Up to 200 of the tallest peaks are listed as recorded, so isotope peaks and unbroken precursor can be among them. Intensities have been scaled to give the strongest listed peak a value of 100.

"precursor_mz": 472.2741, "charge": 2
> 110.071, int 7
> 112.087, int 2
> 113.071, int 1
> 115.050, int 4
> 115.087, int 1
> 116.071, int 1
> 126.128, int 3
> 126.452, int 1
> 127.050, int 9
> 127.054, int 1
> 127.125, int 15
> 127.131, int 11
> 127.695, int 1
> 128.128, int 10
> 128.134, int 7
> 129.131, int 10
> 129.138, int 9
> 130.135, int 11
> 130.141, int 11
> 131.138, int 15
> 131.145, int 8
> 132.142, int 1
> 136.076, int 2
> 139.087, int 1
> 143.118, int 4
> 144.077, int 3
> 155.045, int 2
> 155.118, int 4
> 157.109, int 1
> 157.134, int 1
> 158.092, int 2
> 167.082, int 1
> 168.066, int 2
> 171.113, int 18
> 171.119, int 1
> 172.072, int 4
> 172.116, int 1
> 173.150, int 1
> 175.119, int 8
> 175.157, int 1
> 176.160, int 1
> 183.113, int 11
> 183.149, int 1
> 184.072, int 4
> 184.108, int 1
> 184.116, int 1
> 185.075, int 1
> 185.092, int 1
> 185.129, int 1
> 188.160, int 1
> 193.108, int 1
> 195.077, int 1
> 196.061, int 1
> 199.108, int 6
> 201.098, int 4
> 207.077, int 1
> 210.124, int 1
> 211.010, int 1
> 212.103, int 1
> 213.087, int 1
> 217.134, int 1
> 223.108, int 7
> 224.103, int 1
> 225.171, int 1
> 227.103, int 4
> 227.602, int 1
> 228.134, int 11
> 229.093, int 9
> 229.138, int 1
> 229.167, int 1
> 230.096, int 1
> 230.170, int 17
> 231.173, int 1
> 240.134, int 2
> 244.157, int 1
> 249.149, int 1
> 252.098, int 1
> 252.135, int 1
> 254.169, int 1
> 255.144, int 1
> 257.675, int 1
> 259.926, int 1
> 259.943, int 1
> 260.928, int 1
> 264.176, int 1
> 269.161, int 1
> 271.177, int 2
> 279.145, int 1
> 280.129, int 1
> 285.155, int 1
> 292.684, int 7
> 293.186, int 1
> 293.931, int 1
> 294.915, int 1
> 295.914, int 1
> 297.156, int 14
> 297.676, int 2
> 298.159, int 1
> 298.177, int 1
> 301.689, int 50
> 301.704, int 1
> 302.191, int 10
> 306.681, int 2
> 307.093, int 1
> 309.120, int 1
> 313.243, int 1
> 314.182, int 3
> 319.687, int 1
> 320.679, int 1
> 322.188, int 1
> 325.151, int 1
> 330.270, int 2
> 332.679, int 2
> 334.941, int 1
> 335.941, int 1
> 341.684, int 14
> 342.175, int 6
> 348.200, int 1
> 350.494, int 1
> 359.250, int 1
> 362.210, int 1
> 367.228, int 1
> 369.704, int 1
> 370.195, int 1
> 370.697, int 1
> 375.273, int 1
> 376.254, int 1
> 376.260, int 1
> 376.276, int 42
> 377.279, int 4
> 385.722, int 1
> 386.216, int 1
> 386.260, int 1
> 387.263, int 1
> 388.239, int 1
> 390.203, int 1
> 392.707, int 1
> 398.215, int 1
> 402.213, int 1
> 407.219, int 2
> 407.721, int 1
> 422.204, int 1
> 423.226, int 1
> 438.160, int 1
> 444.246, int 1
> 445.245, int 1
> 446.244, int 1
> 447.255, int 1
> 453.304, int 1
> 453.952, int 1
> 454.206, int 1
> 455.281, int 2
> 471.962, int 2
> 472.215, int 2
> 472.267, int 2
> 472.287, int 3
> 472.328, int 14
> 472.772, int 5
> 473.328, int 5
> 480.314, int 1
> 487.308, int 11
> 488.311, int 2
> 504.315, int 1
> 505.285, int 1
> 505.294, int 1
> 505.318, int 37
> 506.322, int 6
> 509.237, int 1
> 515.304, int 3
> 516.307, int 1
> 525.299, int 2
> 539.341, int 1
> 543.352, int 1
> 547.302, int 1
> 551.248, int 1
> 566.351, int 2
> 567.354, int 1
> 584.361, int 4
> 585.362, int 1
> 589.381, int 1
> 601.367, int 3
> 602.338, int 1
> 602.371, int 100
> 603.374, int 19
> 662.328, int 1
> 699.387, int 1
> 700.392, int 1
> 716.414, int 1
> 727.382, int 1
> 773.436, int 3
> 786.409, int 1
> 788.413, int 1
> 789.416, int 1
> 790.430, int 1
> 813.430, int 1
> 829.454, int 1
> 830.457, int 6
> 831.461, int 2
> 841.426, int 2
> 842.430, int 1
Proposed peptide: LGGNPEK[+229.1629]
Probability: 0.99
Mods: a TMT 6/10/11-plex tag on K7
Chemical formula: C38[13C]4H71N10[15N]O13
Calculated monoisotopic mass: 942.5337 Da
Precursor error: -0.1 ppm
Share of listed intensity explained: 61%
Cleavages seen: 6 of 6
Organism: Mus musculus
Residues the ladder does not order: none
Annotation:
115.050: int(GG)
126.128: reporter
127.125: reporter
127.131: reporter
128.128: reporter
128.134: reporter
129.131: reporter
129.138: reporter
130.135: reporter
130.141: reporter
131.138: reporter
131.145: reporter
132.142: reporter M+1
143.118: a2+
144.077: int(GN-CO)
171.113: b2+
172.072: int(GN)
172.116: b2+ M+1
184.108: int(NP-CO)
199.108: int(PE-CO)
210.124: b3-H2O+
212.103: int(NP)
227.103: int(PE)
228.134: b3+
229.093: int(GGN)
229.138: b3+ M+1
230.096: int(GGN) M+1
230.170: cleaved tag
231.173: cleaved tag M+1
314.182: a4+
325.151: b4-NH3+
342.175: b4+
359.250: y1-NH3+
376.276: y1+
377.279: y1+ M+1
407.219: y6-NH3++
407.721: y6-NH3++ M+1
422.204: b5-NH3+
487.308: y2-H2O+
488.311: y2-H2O+ M+1
505.318: y2+
506.322: y2+ M+1
551.248: b6-NH3+
584.361: y3-H2O+
585.362: y3-H2O+ M+1
602.371: y3+
603.374: y3+ M+1
699.387: y4-NH3+
700.392: y4-NH3+ M+1
716.414: y4+
773.436: y5+
813.430: y6-NH3+
830.457: y6+
831.461: y6+ M+1

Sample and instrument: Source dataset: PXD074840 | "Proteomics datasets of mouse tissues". The sample material stems from Mus musculus. Sample details: strain: C57BL/6N; sex: male and female mixed in TMT set. The proteins had been digested by trypsin. Fragmentation was carried out by HCD, with Orbitrap Exploris 240 as the instrument.